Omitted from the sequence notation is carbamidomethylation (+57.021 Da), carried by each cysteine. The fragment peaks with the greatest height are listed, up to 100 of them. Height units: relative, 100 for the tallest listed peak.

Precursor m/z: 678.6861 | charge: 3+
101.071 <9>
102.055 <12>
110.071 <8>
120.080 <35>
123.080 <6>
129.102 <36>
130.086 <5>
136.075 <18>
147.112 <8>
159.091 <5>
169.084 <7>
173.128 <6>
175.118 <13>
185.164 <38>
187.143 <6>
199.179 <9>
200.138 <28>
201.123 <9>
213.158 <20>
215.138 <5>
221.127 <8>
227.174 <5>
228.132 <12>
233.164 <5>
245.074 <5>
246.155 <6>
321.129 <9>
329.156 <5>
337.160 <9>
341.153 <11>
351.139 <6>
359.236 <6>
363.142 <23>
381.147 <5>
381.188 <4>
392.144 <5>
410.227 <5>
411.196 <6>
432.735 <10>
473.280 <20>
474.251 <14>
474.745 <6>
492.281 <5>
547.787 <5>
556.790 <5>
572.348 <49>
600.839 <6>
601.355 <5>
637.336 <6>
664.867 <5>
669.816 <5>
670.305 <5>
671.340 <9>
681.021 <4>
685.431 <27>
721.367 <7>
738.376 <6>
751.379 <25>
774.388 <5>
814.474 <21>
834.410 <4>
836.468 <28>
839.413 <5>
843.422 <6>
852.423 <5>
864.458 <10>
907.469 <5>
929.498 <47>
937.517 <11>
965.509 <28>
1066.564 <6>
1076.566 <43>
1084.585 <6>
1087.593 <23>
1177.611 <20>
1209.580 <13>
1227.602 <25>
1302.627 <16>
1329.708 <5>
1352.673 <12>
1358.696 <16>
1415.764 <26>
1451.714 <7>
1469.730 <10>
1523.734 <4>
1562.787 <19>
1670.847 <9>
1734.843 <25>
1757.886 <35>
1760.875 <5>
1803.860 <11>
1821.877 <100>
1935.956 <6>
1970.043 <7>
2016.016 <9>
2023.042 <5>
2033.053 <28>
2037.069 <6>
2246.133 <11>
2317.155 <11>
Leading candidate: VLSGDM[+15.9949]SQLPAGVRDFVAR
Match confidence: firm
Elemental formula: C87H144N26O28S
Explained intensity: 30%
Stretches of unproven order: V1-L2, P10-V17
Peaks accounted for:
1821.877,y17
185.164,a2
1757.886,y17-CH4SO
120.080,immonium F
1415.764,y13
1734.843,y16
1087.593,y10
213.158,b2
1562.787,y14
175.118,y1
228.132,int. AGV
1803.860,y17-H2O
101.071,immonium Q
1670.847,y16-CH4SO
246.155,y2
600.839,y11²⁺
664.867,y12²⁺
839.413,y15²⁺

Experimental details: Species listed for the study: Homo sapiens and Mus musculus. Conditions of this sample: method: HCD, Orbitrap MS/MS peak list (MaxQuant). Proteins were subjected to digestion with trypsin. Fragment m/z values are singly charged equivalents where a charge could be assigned, and as recorded otherwise.